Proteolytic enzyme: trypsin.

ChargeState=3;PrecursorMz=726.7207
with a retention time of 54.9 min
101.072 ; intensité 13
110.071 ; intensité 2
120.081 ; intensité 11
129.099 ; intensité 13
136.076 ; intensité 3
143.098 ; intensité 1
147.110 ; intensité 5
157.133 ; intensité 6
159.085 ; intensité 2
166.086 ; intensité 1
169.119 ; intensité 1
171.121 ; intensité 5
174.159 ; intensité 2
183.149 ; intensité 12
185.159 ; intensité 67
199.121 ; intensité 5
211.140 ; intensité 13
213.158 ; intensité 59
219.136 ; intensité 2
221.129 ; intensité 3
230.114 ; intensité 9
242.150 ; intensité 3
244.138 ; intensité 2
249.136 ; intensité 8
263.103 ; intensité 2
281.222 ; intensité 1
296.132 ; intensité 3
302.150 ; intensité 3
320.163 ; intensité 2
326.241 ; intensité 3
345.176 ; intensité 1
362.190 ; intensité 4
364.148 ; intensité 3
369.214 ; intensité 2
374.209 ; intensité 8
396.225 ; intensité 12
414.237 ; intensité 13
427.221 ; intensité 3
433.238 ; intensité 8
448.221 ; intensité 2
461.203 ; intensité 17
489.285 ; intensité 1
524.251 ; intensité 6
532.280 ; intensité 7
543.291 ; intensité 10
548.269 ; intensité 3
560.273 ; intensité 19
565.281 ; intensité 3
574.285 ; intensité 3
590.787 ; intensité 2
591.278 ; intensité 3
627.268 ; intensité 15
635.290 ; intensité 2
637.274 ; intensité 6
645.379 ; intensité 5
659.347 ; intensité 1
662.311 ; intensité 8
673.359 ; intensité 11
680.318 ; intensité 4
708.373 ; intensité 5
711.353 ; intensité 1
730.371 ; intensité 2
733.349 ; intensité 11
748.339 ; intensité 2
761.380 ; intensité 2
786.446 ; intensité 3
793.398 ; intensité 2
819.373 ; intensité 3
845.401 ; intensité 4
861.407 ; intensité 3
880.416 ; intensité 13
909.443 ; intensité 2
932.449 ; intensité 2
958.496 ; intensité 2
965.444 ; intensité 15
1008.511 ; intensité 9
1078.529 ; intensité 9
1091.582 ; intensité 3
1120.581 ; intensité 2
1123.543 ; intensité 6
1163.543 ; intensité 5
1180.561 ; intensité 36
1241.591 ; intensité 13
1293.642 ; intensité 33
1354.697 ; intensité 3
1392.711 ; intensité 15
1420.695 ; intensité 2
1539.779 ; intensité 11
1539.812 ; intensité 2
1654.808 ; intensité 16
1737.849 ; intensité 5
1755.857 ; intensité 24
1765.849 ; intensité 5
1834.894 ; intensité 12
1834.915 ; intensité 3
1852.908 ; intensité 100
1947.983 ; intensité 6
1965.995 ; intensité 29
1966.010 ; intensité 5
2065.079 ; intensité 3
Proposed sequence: IVLPTDFVIGDKFANDANTK (very strong, 99%)
Mods: none | Formula: C99H156N24O31 | Bond coverage: 16 of 19 | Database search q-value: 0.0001
Explained peaks: 120.081: imm(F); 213.158: b2; 263.103: DF internal; 326.241: b3; 345.176: y3-NH3; 364.148: TDF internal; 414.237: IGDK internal; 427.221: LPTD internal; 433.238: y4; 448.221: GDKF internal; 461.203: PTDF internal; 548.269: y5; 560.273: PTDFV internal; 590.787: y11++; 662.311: y6; 673.359: PTDFVI internal; 733.349: y7; 786.446: b7; 880.416: y8; 1008.511: y9; 1123.543: y10; 1163.543: y11-NH3; 1180.561: y11; 1293.642: y12; 1392.711: y13; 1539.779: y14; 1654.808: y15; 1737.849: y16-H2O; 1755.857: y16; 1834.894: y17-H2O; 1852.908: y17; 1947.983: y18-H2O; 1965.995: y18; 2065.079: y19